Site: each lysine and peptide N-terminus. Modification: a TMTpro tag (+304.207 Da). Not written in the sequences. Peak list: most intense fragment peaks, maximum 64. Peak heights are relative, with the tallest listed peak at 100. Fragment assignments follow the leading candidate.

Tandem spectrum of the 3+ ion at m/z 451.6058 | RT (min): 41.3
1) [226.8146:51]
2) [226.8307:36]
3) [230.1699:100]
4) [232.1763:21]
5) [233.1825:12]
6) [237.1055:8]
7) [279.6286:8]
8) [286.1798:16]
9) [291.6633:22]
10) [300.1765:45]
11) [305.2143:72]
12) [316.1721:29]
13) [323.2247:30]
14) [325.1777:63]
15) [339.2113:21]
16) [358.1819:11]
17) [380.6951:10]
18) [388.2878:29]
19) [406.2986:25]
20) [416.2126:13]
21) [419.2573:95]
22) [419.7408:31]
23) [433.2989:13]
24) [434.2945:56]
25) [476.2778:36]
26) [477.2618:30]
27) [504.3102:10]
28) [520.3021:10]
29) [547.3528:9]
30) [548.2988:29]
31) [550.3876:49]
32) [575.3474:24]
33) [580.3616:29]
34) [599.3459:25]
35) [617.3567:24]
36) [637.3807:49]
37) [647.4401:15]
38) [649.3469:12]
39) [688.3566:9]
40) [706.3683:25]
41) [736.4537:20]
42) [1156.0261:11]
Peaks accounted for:
mz,ion
305.2143,cleaved tag
434.2945,y1-NH3
477.2618,b2
520.3021,a3
548.2988,b3
550.3876,y2
647.4401,y3
649.3469,b4
688.3566,b5-H2O
706.3683,b5
Top hit: N(deam)GATGPVK - long shot
Observed mass: 1351.796 Da

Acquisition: The peptides result from digestion with trypsin. Mass spectrometer used: Orbitrap Fusion Lumos.